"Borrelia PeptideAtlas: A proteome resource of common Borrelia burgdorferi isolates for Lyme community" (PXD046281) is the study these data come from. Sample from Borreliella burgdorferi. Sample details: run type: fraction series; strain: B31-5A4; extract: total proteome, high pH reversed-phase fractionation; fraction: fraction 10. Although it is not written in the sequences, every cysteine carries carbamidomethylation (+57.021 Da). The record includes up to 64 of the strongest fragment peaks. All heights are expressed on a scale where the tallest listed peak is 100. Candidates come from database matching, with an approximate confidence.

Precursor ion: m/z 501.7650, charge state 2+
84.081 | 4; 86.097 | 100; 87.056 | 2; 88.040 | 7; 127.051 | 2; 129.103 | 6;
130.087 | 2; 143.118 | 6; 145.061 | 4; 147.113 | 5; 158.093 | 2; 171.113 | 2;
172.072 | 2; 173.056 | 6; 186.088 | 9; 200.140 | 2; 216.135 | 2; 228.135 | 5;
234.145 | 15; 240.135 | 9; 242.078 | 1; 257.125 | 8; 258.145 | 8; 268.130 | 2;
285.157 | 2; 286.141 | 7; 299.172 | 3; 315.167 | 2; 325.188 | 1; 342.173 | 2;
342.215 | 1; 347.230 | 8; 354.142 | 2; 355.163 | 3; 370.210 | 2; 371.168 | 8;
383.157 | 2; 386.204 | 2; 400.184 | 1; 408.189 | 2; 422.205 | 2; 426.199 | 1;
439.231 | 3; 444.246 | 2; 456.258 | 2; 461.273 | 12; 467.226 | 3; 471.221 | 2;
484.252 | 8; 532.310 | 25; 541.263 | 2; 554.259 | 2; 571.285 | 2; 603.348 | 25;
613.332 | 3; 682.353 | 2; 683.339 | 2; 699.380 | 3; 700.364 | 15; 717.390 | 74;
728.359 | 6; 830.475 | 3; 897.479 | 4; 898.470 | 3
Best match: N(+0.98)GINAANLSK
ID confidence: near certain
Modifications: deamidation on N1 | Chemical formula: C41H71N13O16 | Share of listed intensity explained: 85% | Backbone bonds with an ion: 8 of 9 | Neutral mass: 1001.515 Da | Order not shown by the fragments: N1-G2
Assigned peaks: 84.08 -> imm(K-NH3), 86.10 -> imm(L/I), 87.06 -> imm(N), 88.04 -> a1, 129.10 -> y1-H2O, 130.09 -> y1-NH3, 143.12 -> internal GI-CO, 145.06 -> a2, 147.11 -> y1, 158.09 -> internal NA-CO, 171.11 -> internal GI, 173.06 -> b2, 186.09 -> internal NA, 200.14 -> internal IN-CO, 216.14 -> y2-H2O, 228.14 -> internal IN, 234.15 -> y2, 257.13 -> internal NAA, 258.15 -> a3, 268.13 -> b3-H2O, 285.16 -> internal GIN, 286.14 -> b3, 299.17 -> internal INA, 315.17 -> internal NLS, 347.23 -> y3, 370.21 -> internal INAA, 371.17 -> internal NAAN, 383.16 -> b4-NH3, 386.20 -> internal ANLS, 400.18 -> b4, 461.27 -> y4, 471.22 -> b5, 532.31 -> y5, 603.35 -> y6, 699.38 -> y7-H2O, 700.36 -> y7-NH3, 717.39 -> y7, 830.48 -> y8